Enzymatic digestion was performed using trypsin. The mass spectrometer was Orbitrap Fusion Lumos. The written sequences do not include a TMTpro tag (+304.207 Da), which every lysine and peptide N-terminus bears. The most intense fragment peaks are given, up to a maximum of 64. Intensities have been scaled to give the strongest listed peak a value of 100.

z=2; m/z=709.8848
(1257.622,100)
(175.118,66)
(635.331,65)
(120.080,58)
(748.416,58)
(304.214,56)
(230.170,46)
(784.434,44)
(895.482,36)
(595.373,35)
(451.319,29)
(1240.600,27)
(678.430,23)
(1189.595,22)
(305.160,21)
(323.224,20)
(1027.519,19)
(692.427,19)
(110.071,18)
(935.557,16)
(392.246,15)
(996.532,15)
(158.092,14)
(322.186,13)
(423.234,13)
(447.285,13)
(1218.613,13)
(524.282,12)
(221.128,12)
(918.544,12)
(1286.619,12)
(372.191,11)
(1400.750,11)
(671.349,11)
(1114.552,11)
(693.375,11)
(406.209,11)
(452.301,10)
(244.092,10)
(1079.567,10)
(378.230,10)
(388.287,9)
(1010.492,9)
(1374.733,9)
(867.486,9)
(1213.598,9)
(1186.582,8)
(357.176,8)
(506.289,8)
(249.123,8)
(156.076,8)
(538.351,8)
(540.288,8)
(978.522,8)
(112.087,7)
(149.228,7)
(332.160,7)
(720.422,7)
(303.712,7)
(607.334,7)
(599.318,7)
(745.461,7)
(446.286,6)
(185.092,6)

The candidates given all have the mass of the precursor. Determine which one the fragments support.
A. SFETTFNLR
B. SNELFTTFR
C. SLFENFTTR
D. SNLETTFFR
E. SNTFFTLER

SNELFTTFR, listed as B.

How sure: near certain, 99%
Fragment annotation: [(112.087, "imm. R-17"), (120.080, "imm. F"), (158.092, "y1-17"), (175.118, "y1"), (221.128, "internal FT-28"), (244.092, "internal NE"), (249.123, "internal FT"), (305.160, "y2-17"), (322.186, "y2"), (357.176, "internal NEL"), (392.246, "b1"), (406.209, "y3-17"), (423.234, "y3"), (506.289, "b2"), (524.282, "y4"), (607.334, "a3"), (635.331, "b3"), (671.349, "y5"), (720.422, "a4"), (748.416, "b4"), (784.434, "y6"), (867.486, "a5"), (895.482, "b5"), (978.522, "b6-18"), (996.532, "b6"), (1010.492, "y8-17"), (1027.519, "y8"), (1079.567, "b7-18")]